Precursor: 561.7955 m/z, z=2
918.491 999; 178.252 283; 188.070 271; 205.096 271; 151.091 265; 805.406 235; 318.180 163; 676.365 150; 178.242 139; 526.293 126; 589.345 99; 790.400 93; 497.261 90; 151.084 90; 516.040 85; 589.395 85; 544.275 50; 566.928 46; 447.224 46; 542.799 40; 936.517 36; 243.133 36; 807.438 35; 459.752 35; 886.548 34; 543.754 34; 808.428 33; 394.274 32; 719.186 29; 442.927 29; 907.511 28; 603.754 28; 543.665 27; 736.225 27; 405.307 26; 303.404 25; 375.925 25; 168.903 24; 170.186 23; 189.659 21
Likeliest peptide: GEKFTLEIW 99%
Theoretical neutral mass: 1121.5757 Da | Precursor mass error: +0.7 ppm | Bond coverage: 5 of 8 | Source protein: Brefeldin A-inhibited guanine nucleotide-exchange protein 1 (ARFGEF1, Q9Y6D6) | Neutral mass: 1121.576 Da | Residues whose order the peaks leave open: G1-E2, F4-L6
Explained peaks: 918.491 b8, 205.096 y1, 805.406 b7, 318.180 y2, 676.365 b6, 447.224 y3, 936.517 y7, 243.133 internal-LE, 459.752 b8 2+, 808.428 y6

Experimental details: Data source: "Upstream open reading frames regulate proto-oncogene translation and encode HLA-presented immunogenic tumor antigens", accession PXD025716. Organism(s): Homo sapiens. No protease was added before measurement. Dissociation method: CID.